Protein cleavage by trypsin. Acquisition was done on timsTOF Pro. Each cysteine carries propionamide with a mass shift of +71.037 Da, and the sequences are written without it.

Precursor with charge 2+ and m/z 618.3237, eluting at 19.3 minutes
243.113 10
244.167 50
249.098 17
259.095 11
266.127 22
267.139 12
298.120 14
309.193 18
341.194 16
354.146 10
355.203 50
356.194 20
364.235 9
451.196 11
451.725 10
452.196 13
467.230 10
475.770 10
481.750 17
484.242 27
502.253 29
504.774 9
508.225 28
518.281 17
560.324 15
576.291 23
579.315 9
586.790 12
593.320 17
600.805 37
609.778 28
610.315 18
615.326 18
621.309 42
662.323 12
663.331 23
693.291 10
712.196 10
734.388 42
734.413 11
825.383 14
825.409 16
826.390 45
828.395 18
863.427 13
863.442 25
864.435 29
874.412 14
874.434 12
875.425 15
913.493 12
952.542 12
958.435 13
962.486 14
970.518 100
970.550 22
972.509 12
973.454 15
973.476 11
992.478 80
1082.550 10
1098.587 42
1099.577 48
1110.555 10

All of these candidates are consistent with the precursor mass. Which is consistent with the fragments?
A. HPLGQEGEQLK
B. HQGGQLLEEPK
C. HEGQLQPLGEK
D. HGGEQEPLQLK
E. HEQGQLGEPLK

HQGGQLLEEPK, listed as B. The b and y ion matches total 2 for A, 12 for B, 2 for C, 1 for D and 2 for E.

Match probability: 0.99
Peak identities:
* 244.167 = y2+
* 249.098 = b2-NH3+
* 266.127 = b2+
* 355.203 = y3-H2O+
* 356.194 = y6-NH3++
* 484.242 = y4-H2O+
* 502.253 = y4+
* 508.225 = b5+
* 615.326 = y5+
* 621.309 = b6+
* 734.388 = b7+
* 863.442 = b8+
* 913.493 = y8+
* 970.518 = y9+
* 992.478 = b9+
* 1098.587 = y10+